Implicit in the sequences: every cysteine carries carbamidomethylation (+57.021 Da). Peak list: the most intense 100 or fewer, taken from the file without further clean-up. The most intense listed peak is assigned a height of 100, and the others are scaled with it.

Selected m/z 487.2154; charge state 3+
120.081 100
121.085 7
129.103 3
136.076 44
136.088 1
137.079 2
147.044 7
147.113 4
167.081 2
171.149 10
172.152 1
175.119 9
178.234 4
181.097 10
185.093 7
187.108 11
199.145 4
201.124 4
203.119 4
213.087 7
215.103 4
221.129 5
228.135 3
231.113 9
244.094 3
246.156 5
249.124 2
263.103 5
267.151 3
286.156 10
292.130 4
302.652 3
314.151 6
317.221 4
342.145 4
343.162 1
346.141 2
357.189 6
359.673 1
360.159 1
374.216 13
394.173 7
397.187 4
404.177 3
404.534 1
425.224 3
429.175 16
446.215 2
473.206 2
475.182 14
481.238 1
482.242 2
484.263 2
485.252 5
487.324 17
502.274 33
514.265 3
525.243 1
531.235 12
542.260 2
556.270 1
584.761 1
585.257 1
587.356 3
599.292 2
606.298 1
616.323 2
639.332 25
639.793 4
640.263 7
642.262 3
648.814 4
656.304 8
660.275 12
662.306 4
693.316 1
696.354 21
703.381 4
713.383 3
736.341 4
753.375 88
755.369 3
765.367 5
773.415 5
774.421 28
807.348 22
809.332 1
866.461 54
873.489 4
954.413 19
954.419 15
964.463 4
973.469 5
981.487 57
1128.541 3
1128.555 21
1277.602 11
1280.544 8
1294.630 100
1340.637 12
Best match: YQDVFFEHCSK
Match confidence: secure
Mods: only the fixed ones
Elemental formula: C66H90N16O20S
Share of listed intensity explained: 23%
Bond coverage: 7 of 10
Marked peaks:
m/z 120.081: imm(F)
m/z 121.085: imm(F)+i
m/z 129.103: y1-H2O
m/z 136.076: imm(Y)
m/z 137.079: imm(Y)+i
m/z 147.113: y1
m/z 292.130: b2
m/z 343.162: internal-QDV
m/z 394.173: y3
m/z 404.177: y6²⁺
m/z 531.235: y4
m/z 584.761: y9²⁺
m/z 642.262: y5-H2O
m/z 660.275: y5
m/z 807.348: y6
m/z 954.413: y7

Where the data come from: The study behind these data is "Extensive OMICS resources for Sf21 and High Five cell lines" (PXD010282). Species listed for the study: Spodoptera frugiperda and Trichoplusia ni. The sample: strain: High Five; material: cells; extract: tryptic peptides, high pH reversed-phase prefractionated; method: MaxQuant Andromeda peak list, HCD FTMS. Proteins were digested with trypsin. These are deconvoluted peaks, so an ion of higher charge, the precursor included, can appear at its 1+ m/z.